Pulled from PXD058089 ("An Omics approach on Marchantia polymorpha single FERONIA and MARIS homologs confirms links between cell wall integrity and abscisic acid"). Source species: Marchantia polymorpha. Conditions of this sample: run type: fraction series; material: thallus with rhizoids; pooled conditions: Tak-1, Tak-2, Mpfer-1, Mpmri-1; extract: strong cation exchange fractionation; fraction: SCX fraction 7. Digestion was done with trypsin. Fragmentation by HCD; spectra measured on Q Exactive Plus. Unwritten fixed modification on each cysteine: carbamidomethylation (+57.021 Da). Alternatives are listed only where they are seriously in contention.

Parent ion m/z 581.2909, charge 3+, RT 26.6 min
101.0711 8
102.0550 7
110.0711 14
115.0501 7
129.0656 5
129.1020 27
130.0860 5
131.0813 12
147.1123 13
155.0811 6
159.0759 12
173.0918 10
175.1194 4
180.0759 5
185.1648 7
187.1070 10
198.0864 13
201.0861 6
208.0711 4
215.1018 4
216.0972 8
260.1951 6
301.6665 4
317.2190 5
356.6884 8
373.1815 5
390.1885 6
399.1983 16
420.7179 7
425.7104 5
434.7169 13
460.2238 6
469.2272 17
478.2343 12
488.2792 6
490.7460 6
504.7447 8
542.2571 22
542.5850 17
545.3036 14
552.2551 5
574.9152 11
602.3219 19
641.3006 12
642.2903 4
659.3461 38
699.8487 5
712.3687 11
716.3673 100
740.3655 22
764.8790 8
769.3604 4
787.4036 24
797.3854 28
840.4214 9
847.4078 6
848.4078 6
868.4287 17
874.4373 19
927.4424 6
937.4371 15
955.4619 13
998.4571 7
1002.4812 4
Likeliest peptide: TDRPGGGVGASAGGGGGGGGLK
Confidence in the match: confident, 99%
Could also be: n/a
PTMs: none | Formula: C69H116N26O27 | Monoisotopic mass: 1740.8503 Da | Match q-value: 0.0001 | Precursor neutral mass: 1740.851 Da
Explained peaks: {"y1": 147.11, "y2": 260.20, "y3": 317.22, "y6": 488.28, "y7": 545.30, "y8": 602.32, "y8^2+": 301.67, "y9": 659.35, "y10": 716.37, "y11": 787.40, "y12": 874.44, "y14": 1002.48, "b3": 373.18, "b7": 641.30, "b8": 740.37, "b9": 797.39, "b9^2+": 399.20, "b10": 868.43, "b10^2+": 434.72, "b11": 955.46, "b11^2+": 478.23, "b13^2+": 542.26, "y1-18": 129.10, "y1-17": 130.09, "b9-18^2+": 390.19, "b10-18^2+": 425.71, "b11-18": 937.44, "b11-18^2+": 469.23, "b12-18^2+": 504.74, "a8": 712.37, "internal-GA-28": 101.07, "internal-GG": 115.05, "internal-GA": 129.07, "internal-AS-28": 131.08, "internal-PG": 155.08, "internal-AS": 159.08, "internal-GAS-18": 198.09, "internal-GAS": 216.10}